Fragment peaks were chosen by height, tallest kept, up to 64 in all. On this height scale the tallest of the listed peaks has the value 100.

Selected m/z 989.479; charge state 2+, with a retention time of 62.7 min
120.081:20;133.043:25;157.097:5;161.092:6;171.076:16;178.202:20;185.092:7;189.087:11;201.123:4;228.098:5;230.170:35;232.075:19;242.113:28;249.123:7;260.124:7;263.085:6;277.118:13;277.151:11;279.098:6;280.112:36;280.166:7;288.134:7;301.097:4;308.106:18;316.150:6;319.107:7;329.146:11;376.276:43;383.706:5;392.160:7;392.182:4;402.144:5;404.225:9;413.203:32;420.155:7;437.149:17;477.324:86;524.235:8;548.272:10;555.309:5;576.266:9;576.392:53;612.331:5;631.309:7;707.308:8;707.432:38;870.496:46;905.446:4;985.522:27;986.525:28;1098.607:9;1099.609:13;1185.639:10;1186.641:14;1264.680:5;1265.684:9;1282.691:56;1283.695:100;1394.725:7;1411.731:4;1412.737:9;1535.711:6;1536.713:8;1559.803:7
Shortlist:
* TSAC[Carbamidomethyl]FEPSLDYMVTK[TMT6plex]	0.99
Formula: C84[13C]4H137N18[15N]O28S2; Intensity explained: 74%; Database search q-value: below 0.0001; Observed mass: 1976.943 Da
What each peak is: y2 at 477.32 | y9 at 1282.69 | y3 at 576.39 | y5 at 870.50 | y1 at 376.28 | y4 at 707.43 | internal C[Carbamidomethyl]F-CO at 280.11 | intact tag at 230.17 | internal PSLD at 413.20 | y6 13C at 986.53 | b3-H2O at 242.11 | y6 at 985.52 | C(cam) immonium at 133.04 | F immonium at 120.08 | internal AC[Carbamidomethyl] at 232.08 | internal C[Carbamidomethyl]F at 308.11 | internal C[Carbamidomethyl]FE at 437.15 | b2-H2O at 171.08 | y8 13C at 1186.64 | internal FE at 277.12 | b2 at 189.09 | y8 at 1185.64 | internal PSLDY at 576.27 | y7 at 1098.61 | internal PSLDYM at 707.31 | b4 at 420.16 | internal SAC[Carbamidomethyl] at 319.11 | internal PS at 185.09 | b3 at 260.12 | a4 at 392.16 | internal FE-CO at 249.12 | internal SLD at 316.15 | internal DY at 279.10 | a2 at 161.09 | internal PS-CO at 157.10 | y9-H2O at 1264.68 | b4-H2O at 402.14 | internal LDY at 392.18 | internal SL at 201.12 | y10 at 1411.73 | internal SAC[Carbamidomethyl]-H2O at 301.10

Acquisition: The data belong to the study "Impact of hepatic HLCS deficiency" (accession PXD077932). Species: Mus musculus. Sample details: run type: fraction series; material: liver; genotype: Hlcs floxed; time: 24 h fasted; tmt mix: eGFP-injected control and iCre-injected Hlcs liver knockout; fraction: 14. Digest: trypsin. Instrument = Orbitrap Fusion Lumos; fragmentation = HCD.